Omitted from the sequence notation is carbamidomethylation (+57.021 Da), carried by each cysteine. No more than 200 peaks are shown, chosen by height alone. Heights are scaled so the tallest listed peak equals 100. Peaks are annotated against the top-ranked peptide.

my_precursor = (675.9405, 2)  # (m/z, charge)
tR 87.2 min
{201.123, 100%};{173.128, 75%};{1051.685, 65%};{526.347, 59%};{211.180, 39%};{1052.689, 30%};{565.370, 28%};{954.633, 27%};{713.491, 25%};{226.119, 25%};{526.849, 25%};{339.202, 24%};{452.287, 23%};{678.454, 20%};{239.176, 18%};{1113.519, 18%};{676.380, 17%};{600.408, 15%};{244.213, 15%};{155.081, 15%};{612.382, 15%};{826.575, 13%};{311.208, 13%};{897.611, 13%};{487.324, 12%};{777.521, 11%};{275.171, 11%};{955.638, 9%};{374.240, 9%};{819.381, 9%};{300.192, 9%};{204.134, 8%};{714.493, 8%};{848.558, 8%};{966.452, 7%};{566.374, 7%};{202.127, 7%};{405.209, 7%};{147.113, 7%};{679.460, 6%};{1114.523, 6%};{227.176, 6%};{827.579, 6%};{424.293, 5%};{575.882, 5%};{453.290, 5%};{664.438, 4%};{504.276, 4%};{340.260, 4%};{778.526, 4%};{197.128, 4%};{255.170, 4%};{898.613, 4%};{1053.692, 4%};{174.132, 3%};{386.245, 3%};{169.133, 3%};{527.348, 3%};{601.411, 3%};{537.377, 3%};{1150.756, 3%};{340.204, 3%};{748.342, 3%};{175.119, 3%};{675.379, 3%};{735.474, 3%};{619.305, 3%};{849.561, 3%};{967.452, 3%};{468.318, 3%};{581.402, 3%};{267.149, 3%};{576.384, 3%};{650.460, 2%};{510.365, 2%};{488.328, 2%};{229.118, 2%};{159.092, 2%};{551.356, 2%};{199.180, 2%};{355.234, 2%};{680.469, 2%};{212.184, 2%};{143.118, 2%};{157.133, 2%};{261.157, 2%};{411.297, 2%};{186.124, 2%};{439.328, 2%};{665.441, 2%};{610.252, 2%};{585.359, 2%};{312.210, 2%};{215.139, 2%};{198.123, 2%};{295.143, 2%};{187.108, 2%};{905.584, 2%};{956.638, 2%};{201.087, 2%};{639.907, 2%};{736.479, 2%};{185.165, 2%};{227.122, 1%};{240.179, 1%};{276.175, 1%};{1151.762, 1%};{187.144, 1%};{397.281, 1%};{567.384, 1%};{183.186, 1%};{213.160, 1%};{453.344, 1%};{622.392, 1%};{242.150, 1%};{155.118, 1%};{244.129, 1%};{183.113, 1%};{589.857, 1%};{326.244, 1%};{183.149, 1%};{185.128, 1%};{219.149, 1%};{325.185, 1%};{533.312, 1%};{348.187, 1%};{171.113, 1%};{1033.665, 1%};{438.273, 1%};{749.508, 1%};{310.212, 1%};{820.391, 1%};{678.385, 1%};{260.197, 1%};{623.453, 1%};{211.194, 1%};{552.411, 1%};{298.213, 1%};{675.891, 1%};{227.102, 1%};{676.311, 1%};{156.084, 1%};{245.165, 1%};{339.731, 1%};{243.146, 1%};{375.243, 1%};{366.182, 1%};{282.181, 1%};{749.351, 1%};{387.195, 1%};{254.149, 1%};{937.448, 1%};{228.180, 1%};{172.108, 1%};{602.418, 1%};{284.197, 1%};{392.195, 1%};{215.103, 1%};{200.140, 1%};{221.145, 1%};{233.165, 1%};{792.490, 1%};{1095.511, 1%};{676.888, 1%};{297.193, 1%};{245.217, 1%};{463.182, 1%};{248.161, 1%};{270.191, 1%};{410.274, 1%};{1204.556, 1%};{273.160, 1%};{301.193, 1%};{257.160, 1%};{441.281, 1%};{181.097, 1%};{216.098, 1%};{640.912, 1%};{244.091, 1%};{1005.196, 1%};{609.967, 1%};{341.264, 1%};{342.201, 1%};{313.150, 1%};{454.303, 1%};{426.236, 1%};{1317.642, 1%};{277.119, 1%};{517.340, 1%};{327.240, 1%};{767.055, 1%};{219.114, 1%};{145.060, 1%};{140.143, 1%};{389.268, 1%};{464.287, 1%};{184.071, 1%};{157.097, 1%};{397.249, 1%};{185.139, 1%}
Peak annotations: 147.11 -> y(1) +K, 204.13 -> y(2) +G, 275.17 -> y(3) +A, 374.24 -> y(4) +V, 487.32 -> y(5) +I, 600.41 -> y(6) +I, 713.49 -> y(7) +L, 826.58 -> y(8) +I, 897.61 -> y(9) +A, 954.63 -> y(10) +G, 1051.69 -> y(11) +P, 526.35 -> y(11)++, 1150.76 -> y(12) +V, 575.88 -> y(12)++, 201.12 -> b(2) +SI, 300.19 -> b(3) +V, 397.25 -> b(4) +P, 186.12 -> y(2)-H2O, 187.11 -> y(2)-NH3, 257.16 -> y(3)-H2O, 183.11 -> b(2)-H2O, 282.18 -> b(3)-H2O, 173.13 -> a(2), 143.12 -> internal VA-CO, 155.08 -> internal PG, 157.13 -> internal AI-CO, 169.13 -> internal VP-CO, 171.11 -> internal VA, 185.13 -> internal AI, 185.17 -> internal IV-CO, 197.13 -> internal VP, 199.18 -> internal IL-CO, 213.16 -> internal IV, 226.12 -> internal PGA, 227.18 -> internal IL, 242.15 -> internal GAI, 254.15 -> internal VPG, 284.20 -> internal IVA, 298.21 -> internal AIL, 310.21 -> internal IVP, 325.19 -> internal VPGA, 326.24 -> internal IIV, 339.20 -> internal PGAI, 340.26 -> internal ILI, 355.23 -> internal GAIL, 397.28 -> internal IIVA, 411.30 -> internal AILI, 439.33 -> internal LIIV, 452.29 -> internal PGAIL, 453.34 -> internal ILII, 565.37 -> internal PGAILI, 156.08 -> internal PG iso1, 174.13 -> a(2) iso1, 202.13 -> b(2) iso1, 227.12 -> internal PGA iso1, 228.18 -> internal IL iso1, 276.18 -> y(3) iso1, 301.19 -> b(3) iso1, 340.20 -> internal PGAI iso1, 341.26 -> internal ILI iso1, 375.24 -> y(4) iso1, 453.29 -> internal PGAIL iso1, 488.33 -> y(5) iso1, 526.85 -> y(11)++ iso1, 527.35 -> y(11)++ iso2, 566.37 -> internal PGAILI iso1, 576.38 -> y(12)++ iso1, 601.41 -> y(6) iso1, 602.42 -> y(6) iso2, 714.49 -> y(7) iso1, 827.58 -> y(8) iso1, 898.61 -> y(9) iso1, 955.64 -> y(10) iso1, 956.64 -> y(10) iso2, 1052.69 -> y(11) iso1, 1053.69 -> y(11) iso2, 1151.76 -> y(12) iso1
Putative IDs:
  SIVPGAILIIVAGK, probability 99%
Formula: C64H115N15O16
Theoretical neutral mass: 1349.8646 Da
Intensity explained: 67%
Backbone bonds with an ion: 12 of 13
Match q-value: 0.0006
Measured neutral mass: 1349.866 Da
Residues the ladder does not order: S1-I2

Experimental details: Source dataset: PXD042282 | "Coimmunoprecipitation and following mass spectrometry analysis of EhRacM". Sampled organism(s): Entamoeba histolytica HM-1:IMSS. The study asks which proteins bind the Rho small GTPase EhRacM, a negative regulator of macropinocytosis in Entamoeba histolytica. HA-tagged EhRacM and an empty HA vector (mock) were expressed in trophozoites, crosslinked, and immunoprecipitated with anti-HA. Three independent co-IP pairs were analysed by shotgun proteomics. Cleavage enzyme: trypsin. Mass spectrometer: Orbitrap Fusion Lumos.